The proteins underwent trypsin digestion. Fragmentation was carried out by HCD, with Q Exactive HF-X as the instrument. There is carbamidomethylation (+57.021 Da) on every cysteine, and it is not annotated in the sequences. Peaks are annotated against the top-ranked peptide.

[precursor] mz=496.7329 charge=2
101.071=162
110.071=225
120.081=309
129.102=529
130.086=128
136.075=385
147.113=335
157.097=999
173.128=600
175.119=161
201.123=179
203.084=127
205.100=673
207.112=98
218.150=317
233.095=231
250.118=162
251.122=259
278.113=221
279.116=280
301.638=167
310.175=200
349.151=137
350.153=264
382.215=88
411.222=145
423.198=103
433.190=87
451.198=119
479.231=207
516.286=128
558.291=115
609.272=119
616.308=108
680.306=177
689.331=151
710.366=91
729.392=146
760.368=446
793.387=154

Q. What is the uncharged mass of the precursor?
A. 991.451 Da. Working: subtract the proton mass 1.00728 from the m/z, then multiply by 2.

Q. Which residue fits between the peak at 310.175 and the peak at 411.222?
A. The peaks are 101.047 apart, matching threonine (T) with residue mass 101.048.

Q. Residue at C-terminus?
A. K (lysine).

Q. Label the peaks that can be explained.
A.
  147.11 y1
  310.18 y2
  411.22 y3
  558.29 y4
  689.33 y5
  760.37 y6
  233.10 b2
  129.10 y1-H2O
  130.09 y1-NH3
  205.10 a2
  350.15 internal AMF
  451.20 internal AMFT
  120.08 immonium F
  136.08 immonium Y

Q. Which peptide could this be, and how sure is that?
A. TMAMFTYK (confidence 0.99)

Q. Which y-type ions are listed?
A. y1, y2, y3, y4, y5 and y6.

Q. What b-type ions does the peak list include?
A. b2.

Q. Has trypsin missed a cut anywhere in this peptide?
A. None were missed.

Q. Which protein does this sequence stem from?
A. T-kininogen 1 isoform X3 (kng1.S, A0A1L8G412), residues 367 to 374.